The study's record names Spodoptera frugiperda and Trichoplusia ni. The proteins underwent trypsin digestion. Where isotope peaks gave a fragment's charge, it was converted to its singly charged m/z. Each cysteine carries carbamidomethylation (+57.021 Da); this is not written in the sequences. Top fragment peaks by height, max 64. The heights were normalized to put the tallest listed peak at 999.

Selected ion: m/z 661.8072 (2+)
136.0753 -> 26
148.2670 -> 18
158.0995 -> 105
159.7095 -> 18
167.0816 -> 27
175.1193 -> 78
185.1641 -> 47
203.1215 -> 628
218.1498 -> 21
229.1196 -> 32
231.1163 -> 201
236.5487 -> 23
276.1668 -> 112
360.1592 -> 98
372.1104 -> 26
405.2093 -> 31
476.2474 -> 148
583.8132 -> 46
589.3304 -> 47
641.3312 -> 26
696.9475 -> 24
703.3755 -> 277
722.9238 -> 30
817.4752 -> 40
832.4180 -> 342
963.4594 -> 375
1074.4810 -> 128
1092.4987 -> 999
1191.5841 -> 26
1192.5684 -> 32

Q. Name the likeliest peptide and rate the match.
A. MVEMENLAETR 99%

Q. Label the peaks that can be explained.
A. 1092.4987 = y9 | 203.1215 = a2 | 963.4594 = y8 | 832.4180 = y7 | 703.3755 = y6 | 231.1163 = b2 | 476.2474 = y4 | 1074.4810 = y9-H2O | 276.1668 = y2 | 360.1592 = b3 | 175.1193 = y1 | 589.3304 = y5 | 229.1196 = int. VE | 405.2093 = y3